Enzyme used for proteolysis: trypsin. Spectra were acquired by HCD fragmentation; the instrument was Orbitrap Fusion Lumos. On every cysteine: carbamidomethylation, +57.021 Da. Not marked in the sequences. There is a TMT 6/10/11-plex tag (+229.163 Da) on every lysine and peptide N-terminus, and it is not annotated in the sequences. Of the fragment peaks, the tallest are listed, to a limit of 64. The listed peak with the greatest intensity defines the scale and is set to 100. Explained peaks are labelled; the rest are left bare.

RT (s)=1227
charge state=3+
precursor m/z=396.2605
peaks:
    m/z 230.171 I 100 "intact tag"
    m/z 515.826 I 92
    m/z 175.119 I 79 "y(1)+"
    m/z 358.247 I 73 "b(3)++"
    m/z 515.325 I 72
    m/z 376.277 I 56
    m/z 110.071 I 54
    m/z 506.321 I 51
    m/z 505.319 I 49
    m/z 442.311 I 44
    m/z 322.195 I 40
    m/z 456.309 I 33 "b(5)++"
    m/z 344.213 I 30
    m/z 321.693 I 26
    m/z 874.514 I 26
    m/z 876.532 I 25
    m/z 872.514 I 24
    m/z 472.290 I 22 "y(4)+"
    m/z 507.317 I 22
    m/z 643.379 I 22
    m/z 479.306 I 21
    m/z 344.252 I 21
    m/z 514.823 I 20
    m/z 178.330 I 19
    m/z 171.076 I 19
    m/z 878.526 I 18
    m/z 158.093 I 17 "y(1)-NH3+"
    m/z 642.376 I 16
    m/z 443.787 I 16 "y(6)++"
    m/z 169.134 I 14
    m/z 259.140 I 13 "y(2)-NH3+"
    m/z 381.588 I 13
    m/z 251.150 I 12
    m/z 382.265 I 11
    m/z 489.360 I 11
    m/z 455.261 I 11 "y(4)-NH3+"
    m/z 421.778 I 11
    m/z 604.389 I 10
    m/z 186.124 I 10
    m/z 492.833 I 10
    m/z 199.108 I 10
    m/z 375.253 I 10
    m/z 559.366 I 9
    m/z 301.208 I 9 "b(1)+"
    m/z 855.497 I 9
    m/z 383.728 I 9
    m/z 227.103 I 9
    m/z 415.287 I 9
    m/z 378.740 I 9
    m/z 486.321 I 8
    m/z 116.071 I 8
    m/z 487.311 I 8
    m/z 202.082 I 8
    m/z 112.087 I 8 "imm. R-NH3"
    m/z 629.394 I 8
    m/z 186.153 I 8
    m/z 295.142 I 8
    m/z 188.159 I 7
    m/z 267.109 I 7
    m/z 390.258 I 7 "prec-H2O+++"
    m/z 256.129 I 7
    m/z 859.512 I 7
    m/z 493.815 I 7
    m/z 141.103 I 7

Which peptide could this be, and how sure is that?
1. AGKPVTR | 90%

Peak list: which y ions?
y1, y4 and y6.